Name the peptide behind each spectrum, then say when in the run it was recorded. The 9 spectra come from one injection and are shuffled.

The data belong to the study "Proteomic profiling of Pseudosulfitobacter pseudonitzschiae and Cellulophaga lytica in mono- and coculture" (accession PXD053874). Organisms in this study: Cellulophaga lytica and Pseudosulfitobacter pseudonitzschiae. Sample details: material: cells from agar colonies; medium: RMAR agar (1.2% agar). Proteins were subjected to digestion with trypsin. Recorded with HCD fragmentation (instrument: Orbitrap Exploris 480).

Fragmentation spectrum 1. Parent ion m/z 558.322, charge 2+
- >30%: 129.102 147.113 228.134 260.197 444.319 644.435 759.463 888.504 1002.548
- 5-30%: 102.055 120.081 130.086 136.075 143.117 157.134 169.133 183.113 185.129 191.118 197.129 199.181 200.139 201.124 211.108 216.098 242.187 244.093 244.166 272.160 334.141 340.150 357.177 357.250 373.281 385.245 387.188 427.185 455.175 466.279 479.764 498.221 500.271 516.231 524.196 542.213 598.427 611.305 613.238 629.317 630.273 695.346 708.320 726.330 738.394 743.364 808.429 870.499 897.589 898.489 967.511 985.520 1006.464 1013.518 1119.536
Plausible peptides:
1. LNEDSIAILK	0.99
Peak identities:
- 888.504: y8
- 1002.548: y9
- 759.463: y7
- 228.134: b2
- 644.435: y6
- 129.102: y1-18
- 444.319: y4
- 147.113: y1
- 260.197: y2
- 183.113: int SI-18
- 211.108: b2-17
- 985.520: y9-17
- 373.281: y3
- 200.139: a2
- 387.188: int DSIA
- 130.086: y1-17
- 244.093: int NE
- 340.150: b3-17
- 870.499: y8-18
- 726.330: b7-17
- 357.177: b3
- 455.175: b4-17
- 385.245: int SIAI
- 272.160: int SIA
- 201.124: int SI
- 216.098: int NE-28
- 157.134: int IA-28
- 743.364: b7
- 542.213: b5-17
- 242.187: y2-18
- 185.129: int IA
- 102.055: immonium E
Recorded at 29.2 min

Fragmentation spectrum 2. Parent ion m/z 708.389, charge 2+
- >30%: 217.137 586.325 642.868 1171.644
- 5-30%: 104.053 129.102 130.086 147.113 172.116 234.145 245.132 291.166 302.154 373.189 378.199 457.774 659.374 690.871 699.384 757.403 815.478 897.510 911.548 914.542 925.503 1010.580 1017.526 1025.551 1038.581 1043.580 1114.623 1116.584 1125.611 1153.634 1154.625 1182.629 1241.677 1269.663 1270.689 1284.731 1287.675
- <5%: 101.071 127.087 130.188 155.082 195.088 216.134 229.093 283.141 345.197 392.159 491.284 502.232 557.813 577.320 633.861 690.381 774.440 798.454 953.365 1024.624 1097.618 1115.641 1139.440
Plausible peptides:
1. MLGAEVRPALSGSK	0.99
Peak identities:
- 1171.644: y12
- 217.137: a2
- 586.325: y12^2
- 642.868: y13^2
- 699.384: precursor-18^2
- 1043.580: y10
- 245.132: b2
- 378.199: y4
- 914.542: y9
- 147.113: y1
- 659.374: y7
- 1038.581: b10
- 1269.663: b13
- 129.102: y1-18
- 757.403: b7
- 1182.629: b12
- 302.154: b3
- 104.053: immonium M
- 1125.611: b11
- 291.166: y3
- 815.478: y8
- 234.145: y2
- 1284.731: y13
- 1154.625: y12-17
- 1114.623: y11
- 130.086: y1-17
- 1010.580: a10
- 1153.634: y12-18
- 373.189: b4
- 897.510: y9-17
- 457.774: y9^2
- 502.232: b5
- 491.284: y5
- 216.134: y2-18
- 557.813: y11^2
- 345.197: a4
- 1097.618: a11
- 633.861: y13-18^2
- 577.320: y12-18^2
- 798.454: y8-17
Recorded at 20.1 min

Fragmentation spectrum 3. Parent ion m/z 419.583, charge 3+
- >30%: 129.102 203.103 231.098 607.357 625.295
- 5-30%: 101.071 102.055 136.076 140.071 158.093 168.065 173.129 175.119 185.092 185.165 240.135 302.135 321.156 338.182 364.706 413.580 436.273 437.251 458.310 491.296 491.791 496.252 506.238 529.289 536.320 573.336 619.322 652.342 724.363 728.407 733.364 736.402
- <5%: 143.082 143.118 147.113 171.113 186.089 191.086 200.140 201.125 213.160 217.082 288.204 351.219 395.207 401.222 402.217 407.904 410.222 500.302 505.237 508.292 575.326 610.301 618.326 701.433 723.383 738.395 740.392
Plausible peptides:
1. EKQGIKDGLIR	0.99
Peak identities:
- 175.119: y1
- 413.580: precursor-18^3
- 573.336: y5
- 491.791: y9-17^2
- 458.310: y4
- 158.093: y1-17
- 491.296: y9-18^2
- 185.092: b3-17^2
- 101.071: immonium Q
- 240.135: b2-18
- 102.055: a1
- 436.273: y8^2
- 351.219: y6^2
- 701.433: y6
- 500.302: y9^2
- 288.204: y2
Recorded at 12.6 min

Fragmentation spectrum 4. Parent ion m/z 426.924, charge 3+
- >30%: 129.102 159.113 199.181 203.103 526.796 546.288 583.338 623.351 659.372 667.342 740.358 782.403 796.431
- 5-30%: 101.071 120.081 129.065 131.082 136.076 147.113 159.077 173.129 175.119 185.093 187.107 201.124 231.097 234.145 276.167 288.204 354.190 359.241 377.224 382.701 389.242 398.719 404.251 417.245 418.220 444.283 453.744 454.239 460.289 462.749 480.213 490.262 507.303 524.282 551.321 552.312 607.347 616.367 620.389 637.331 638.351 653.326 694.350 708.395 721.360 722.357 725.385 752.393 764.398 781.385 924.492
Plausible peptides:
1. LLKQHLEELR	0.99
Peak identities:
- 526.796: y8^2
- 583.338: y9^2
- 796.431: y6
- 546.288: y4
- 199.181: a2
- 659.372: y5
- 454.239: y7-17^2
- 924.492: y7
- 398.719: y6^2
- 288.204: y2
- 453.744: y7-18^2
- 175.119: y1
- 417.245: y3
- 101.071: immonium Q
- 620.389: b5
- 462.749: y7^2
- 507.303: int LKQH
Further peaks fit a co-eluting peptide: AGSSFGISK, 2+, precursor 427.23. Ions: b2 129.065, y1 147.113, y2 234.145, y4 404.251, y5 551.321, y6 638.351, y7 725.385, y8 782.403
Recorded at 16.2 min

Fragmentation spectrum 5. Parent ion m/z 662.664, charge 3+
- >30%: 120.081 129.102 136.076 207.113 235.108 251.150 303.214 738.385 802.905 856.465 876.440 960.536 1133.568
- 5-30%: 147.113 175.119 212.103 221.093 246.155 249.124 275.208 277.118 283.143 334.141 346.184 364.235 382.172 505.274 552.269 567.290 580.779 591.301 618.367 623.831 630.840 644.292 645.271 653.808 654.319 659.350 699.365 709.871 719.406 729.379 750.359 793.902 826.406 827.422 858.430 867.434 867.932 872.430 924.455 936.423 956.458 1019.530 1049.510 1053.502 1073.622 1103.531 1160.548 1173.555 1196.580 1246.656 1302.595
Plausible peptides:
1. AYFEGTAINYHTLSDKR	0.99
Peak identities:
- 207.113: a2
- 136.076: immonium Y
- 303.214: y2
- 738.385: y13^2
- 120.081: immonium F
- 876.440: y15^2
- 802.905: y14^2
- 235.108: b2
- 1133.568: y9
- 856.465: y7
- 249.124: int FE-28
- 277.118: int FE
- 719.406: y6
- 793.902: y14-18^2
- 729.379: y13-18^2
- 175.119: y1
- 659.350: y11^2
- 1019.530: y8
- 623.831: y10^2
- 567.290: y9^2
- 867.932: y15-17^2
- 709.871: y12^2
- 1246.656: y10
- 867.434: y15-18^2
- 505.274: y4
- 334.141: int FEG
Recorded at 25.5 min

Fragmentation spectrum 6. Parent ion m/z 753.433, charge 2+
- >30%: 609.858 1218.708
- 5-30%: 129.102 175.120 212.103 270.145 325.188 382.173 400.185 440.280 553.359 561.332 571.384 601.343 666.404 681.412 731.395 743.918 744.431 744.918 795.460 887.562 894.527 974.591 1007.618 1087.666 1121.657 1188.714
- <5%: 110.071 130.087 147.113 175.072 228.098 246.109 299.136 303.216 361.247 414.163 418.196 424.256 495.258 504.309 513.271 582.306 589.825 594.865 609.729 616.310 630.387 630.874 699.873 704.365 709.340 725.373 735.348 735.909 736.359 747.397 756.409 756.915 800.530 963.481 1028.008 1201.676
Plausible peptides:
1. SSIPNLVNQIHKR	0.99
Peak identities:
- 609.858: y10^2
- 1218.708: y10
- 795.460: y6
- 894.527: y7
- 601.343: y10-17^2
- 212.103: int PN
- 175.120: y1
- 325.188: int IPN
- 440.280: y3
- 744.918: precursor-17^2
- 1007.618: y8
- 270.145: b3-18
- 666.404: y11^2
- 744.431: precursor-18^2
- 561.332: y9^2
- 1121.657: y9
- 681.412: y5
- 553.359: y4
- 1201.676: y10-17
- 303.216: y2
- 175.072: b2
- 504.309: y8^2
- 424.256: int PNLV
- 110.071: immonium H
Recorded at 22.7 min

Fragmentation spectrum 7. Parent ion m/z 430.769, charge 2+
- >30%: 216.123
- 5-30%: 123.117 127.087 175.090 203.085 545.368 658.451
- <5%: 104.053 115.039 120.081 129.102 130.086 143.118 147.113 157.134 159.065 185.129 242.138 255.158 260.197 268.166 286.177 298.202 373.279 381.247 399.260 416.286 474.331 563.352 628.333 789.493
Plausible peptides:
1. AMLATILK	0.99
Peak identities:
- 658.451: y6
- 175.090: a2
- 545.368: y5
- 203.085: b2
- 260.197: y2
- 129.102: y1-18
- 474.331: y4
- 147.113: y1
- 286.177: int LAT
- 268.166: int LAT-18
- 399.260: int LATI
- 789.493: y7
- 373.279: y3
- 104.053: immonium M
- 130.086: y1-17
Recorded at 30.6 min

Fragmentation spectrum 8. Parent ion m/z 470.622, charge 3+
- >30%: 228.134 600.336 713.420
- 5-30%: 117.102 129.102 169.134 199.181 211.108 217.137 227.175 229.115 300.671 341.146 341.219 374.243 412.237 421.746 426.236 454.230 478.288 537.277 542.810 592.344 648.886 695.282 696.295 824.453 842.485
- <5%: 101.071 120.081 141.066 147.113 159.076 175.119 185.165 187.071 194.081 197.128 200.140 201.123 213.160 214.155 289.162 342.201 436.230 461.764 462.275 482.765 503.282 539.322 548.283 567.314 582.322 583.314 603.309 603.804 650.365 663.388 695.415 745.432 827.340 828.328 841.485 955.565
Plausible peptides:
1. ILVELPGAKDKAR	0.99
Peak identities:
- 421.746: y8^2
- 842.485: y8
- 592.344: y11^2
- 199.181: a2
- 478.288: y9^2
- 542.810: y10^2
- 648.886: y12^2
- 227.175: b2
- 342.201: int LVE
- 745.432: y7
- 175.119: y1
- 955.565: y9
Further peaks fit a co-eluting peptide: VQIPENIK, 2+, precursor 470.78. Ions: y1 147.113, b2 228.134, b3 341.219, y4 503.282, b5 567.314, y5 600.336, y6 713.420
Recorded at 20.6 min

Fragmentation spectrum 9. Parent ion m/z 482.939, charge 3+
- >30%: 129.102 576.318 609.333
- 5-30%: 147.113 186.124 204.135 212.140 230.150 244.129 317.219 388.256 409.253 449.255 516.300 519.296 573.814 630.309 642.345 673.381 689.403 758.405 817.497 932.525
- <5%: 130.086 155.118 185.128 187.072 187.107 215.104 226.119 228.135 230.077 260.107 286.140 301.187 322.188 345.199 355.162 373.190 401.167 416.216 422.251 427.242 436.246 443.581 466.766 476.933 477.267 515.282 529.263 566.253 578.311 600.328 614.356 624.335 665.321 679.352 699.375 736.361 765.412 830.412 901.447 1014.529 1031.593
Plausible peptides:
1. TKADVDKLGMALGK	0.99
Peak identities:
- 129.102: y1-18
- 609.333: y12^2
- 576.318: y6
- 689.403: y7
- 204.135: y2
- 230.150: b2
- 516.300: y10^2
- 573.814: y11^2
- 932.525: y9
- 449.255: y13^3
- 147.113: y1
- 317.219: y3
- 630.309: b6
- 388.256: y4
- 758.405: b7
- 186.124: y2-18
- 409.253: y8^2
- 673.381: y13^2
- 244.129: int DK
- 519.296: y5
- 817.497: y8
- 212.140: b2-18
- 477.267: precursor-17^3
- 466.766: y9^2
- 130.086: y1-17
- 515.282: b5
- 416.216: b4
- 187.072: int AD
- 187.107: y2-17
- 401.167: int ADVD
- 260.107: int GMA
- 301.187: b3
- 600.328: y12-18^2
- 373.190: int LGMA
- 185.128: int AL
- 476.933: precursor-18^3
- 1031.593: y10
- 215.104: int DV
- 427.242: b8-18^2
- 286.140: int ADV
- 436.246: b8^2
Recorded at 20.1 min